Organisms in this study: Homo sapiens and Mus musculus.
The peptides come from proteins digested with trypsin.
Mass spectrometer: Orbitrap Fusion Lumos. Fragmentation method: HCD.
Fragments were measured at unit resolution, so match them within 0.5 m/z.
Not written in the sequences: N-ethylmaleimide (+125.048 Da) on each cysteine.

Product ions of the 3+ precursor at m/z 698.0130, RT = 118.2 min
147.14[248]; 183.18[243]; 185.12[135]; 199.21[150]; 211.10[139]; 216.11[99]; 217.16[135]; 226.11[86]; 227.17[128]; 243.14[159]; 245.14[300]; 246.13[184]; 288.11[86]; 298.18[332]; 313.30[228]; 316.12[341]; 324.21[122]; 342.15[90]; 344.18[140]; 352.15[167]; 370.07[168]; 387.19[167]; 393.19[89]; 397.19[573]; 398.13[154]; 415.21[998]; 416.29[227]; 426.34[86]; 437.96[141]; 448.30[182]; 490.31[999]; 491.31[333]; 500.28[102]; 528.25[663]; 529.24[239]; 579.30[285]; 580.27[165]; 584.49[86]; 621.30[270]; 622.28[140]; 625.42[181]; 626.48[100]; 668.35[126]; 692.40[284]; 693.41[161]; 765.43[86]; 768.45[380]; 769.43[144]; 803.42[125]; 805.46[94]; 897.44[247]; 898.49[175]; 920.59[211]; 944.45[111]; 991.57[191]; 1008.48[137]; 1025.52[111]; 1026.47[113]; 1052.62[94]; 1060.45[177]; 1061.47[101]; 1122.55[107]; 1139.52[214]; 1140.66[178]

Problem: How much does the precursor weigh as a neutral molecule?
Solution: Mass (neutral) 2091.017 Da, computed as (m/z − 1.00728) × 3.

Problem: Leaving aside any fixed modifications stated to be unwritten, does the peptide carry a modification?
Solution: No, there is none to report.

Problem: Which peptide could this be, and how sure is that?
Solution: CSVLPLSQNQEFMPFVK (near certain, 99%)

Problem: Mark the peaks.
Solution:
y_1 147.14
y_3 393.19
y_4 490.31
y_5 621.30
y_6 768.45
y_7 897.44
y_8 1025.52
y_9 1139.52
b_2 316.12
b_3 415.21
b_4 528.25
y_8-NH3 1008.48
y_9-NH3 1122.55
b_2-H2O 298.18
b_3-H2O 397.19
a_2 288.11
a_3 387.19
a_4 500.28
b_5 or y_10-H2O(2+) 625.42
b_3-H2O 13C 398.13
b_3 13C 416.29
y_4 13C 491.31
b_4 13C 529.24
y_5 13C 622.28
y_6 13C 769.43
y_7 13C 898.49
y_9 13C 1140.66

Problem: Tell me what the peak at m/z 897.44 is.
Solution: The peak at m/z 897.44 is the ion y_7, which here means the last 7 residues (EFMPFVK), charge 1+.